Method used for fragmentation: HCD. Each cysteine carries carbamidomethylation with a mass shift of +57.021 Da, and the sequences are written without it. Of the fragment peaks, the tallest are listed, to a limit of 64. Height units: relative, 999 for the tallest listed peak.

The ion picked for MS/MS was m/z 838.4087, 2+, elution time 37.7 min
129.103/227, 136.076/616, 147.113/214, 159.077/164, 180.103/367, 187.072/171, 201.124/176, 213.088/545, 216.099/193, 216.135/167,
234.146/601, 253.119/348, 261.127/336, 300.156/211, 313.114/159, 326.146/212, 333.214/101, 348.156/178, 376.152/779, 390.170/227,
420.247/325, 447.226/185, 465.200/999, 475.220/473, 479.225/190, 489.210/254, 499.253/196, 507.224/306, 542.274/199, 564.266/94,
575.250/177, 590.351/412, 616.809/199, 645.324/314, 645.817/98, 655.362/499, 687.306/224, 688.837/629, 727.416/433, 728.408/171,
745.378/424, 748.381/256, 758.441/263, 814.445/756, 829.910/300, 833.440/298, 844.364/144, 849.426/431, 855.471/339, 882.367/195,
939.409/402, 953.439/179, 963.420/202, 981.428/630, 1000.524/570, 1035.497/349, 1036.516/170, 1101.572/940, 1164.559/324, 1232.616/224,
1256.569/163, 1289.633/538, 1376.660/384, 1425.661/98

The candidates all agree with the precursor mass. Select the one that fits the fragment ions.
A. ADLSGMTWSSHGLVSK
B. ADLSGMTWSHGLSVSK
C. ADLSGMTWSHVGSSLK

B = ADLSGMTWSHGLSVSK.

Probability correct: 99%
Peak annotations:
  129.10 y1-H2O
  147.11 y1
  159.08 a2
  187.07 b2
  201.12 LS internal
  216.14 y2-H2O
  234.15 y2
  300.16 b3
  333.21 y3
  420.25 y4
  575.25 b6
  590.35 y6
  616.81 y11++
  645.32 y12++
  688.84 y13++
  727.42 y7
  745.38 y14++
  814.45 y8
  844.36 b8-H2O
  1000.52 y9
  1101.57 y10
  1232.62 y11
  1256.57 b12
  1289.63 y12
  1376.66 y13